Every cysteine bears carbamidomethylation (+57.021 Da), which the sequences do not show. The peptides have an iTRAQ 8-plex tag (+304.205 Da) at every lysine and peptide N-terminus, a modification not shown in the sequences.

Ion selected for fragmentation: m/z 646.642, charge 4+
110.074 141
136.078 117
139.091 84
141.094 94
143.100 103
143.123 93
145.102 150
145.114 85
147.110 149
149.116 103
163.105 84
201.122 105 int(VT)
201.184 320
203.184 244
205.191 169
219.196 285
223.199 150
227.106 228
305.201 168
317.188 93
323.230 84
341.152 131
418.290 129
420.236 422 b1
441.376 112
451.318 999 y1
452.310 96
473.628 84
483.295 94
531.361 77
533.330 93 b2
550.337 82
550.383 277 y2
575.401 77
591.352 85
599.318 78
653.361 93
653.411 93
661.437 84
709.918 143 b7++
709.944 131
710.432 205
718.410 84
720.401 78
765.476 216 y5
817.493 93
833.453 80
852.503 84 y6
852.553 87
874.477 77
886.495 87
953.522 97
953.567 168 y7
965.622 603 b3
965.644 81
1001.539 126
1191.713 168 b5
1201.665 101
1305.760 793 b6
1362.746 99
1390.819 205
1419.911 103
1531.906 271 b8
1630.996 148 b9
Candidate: DLKPENILVTSGGTVK
Probability: 99%
Source protein: Cyclin-dependent kinase 4 (CDK4, A0ABI7ZEH3); Organism: Felis catus; Observed mass: 2582.539 Da; Order not fixed by the main ion series: P4-E5, G12-T14

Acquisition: The specimen is from Felis catus. Recorded for this sample: time: 7 days post-infection. The protease used was trypsin. The peptides were measured on TripleTOF 5600.